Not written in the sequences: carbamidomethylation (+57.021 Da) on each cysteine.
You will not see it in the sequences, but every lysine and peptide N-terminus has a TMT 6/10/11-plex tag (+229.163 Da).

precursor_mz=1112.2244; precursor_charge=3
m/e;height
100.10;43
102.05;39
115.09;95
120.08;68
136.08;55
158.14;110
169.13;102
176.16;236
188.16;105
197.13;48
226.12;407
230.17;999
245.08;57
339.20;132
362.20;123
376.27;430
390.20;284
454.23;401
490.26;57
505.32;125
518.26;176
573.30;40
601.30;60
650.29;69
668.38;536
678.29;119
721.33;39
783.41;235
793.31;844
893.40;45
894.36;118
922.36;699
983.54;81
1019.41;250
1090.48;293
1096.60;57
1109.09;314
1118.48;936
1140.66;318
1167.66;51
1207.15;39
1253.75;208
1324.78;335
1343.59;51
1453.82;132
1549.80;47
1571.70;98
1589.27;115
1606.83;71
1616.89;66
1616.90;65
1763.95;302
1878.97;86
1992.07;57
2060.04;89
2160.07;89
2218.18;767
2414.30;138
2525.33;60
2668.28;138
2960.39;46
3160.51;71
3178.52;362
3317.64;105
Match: CQCDEPVPQLDFYEAIKDYEK (confidence 99%)
Mods: only the fixed ones
Error: +0.2 ppm
Explained intensity: 76%
Bond coverage: 19 of 20
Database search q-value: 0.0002
Taxon: Nematostella vectensis
Measured neutral mass: 3333.651 Da
Residues whose order the peaks leave open: P8-Q9
Marked peaks: 230.17 [tag ion], 1118.48 [b7], 793.31 [b4], 922.36 [b5], 668.38 [y3], 376.27 [y1], 226.12 [int. PQ], 454.23 [int. PQLD], 1324.78 [y7], 1140.66 [y5], 1109.09 [y14^2], 1763.95 [y10], 1090.48 [a7], 390.20 [b1], 1019.41 [b6], 783.41 [y4], 1253.75 [y6], 518.26 [b2], 339.20 [int. PQL], 1453.82 [y8], 505.32 [y2], 362.20 [a1], 678.29 [b3], 894.36 [a5], 169.13 [int. PV-CO], 1571.70 [b11], 1878.97 [y11], 650.29 [a3], 120.08 [F immonium], 1616.90 [y9], 2525.33 [y17-NH3], 601.30 [int. PQLDF], 1992.07 [y12], 490.26 [a2], 245.08 [int. DE], 136.08 [Y immonium], 1343.59 [b9], 197.13 [int. PV], 1207.15 [y16^2], 102.05 [E immonium]

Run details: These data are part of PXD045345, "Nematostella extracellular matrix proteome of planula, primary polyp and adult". Species of origin: Nematostella vectensis. Sample details: material: decellularized mesoglea (extracellular matrix). Digestion protease: trypsin. Spectrometer: Q Exactive.